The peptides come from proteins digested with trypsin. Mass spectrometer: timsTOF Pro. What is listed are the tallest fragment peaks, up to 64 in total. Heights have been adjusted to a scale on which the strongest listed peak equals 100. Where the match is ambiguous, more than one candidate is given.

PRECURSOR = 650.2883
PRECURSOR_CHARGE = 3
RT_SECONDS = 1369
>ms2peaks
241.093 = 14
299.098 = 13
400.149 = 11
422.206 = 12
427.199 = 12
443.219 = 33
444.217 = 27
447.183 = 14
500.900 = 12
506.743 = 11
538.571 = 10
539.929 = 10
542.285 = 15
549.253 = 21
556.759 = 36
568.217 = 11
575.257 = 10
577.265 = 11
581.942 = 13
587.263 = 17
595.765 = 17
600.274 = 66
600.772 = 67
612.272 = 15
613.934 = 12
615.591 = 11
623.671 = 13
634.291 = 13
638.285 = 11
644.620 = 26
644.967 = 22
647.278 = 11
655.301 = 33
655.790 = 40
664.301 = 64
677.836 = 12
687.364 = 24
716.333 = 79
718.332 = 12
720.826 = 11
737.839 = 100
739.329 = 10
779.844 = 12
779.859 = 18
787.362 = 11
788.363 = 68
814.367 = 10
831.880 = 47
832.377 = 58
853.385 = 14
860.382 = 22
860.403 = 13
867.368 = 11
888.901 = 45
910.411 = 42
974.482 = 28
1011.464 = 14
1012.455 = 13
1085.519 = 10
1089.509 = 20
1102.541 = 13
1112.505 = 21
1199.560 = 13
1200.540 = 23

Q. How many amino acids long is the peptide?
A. 18 residues.

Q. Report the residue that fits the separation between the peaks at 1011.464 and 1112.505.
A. The two peaks differ by 101.041; this matches threonine (T), residue mass 101.048.

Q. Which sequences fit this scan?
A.
#1 GDGGSTFQSTTGHC[Propionamide]VHMR, 99%

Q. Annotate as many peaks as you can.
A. y6++ at 427.199; y3+ at 443.219; y4+ at 542.285; y9++ at 556.759; y10++ at 600.274; y10++ 13C at 600.772; precursor-NH3+++ at 644.620; y11-H2O++ at 655.301; y11-NH3++ at 655.790; y11++ at 664.301; y5+ at 716.333; y12++ at 737.839; y13-NH3++ at 779.844; y13++ at 788.363; y14++ at 831.880; y14++ 13C at 832.377; y6+ at 853.385; y15++ at 860.382; y16++ at 888.901; y7+ at 910.411; y8+ at 1011.464; y9+ at 1112.505; y10+ at 1199.560

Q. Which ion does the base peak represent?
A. At m/z 737.839 the ion is y12++, which denotes the last 12 residues (FQSTTGHCVHMR), charge 2+.

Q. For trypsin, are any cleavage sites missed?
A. Zero missed sites.

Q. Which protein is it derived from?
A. Heterogeneous nuclear ribonucleoprotein H (HNRNPH1, P31943), residues 277 to 294.

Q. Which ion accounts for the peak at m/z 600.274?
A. m/z 600.274: y10++, the last 10 residues (STTGHCVHMR), charge 2+.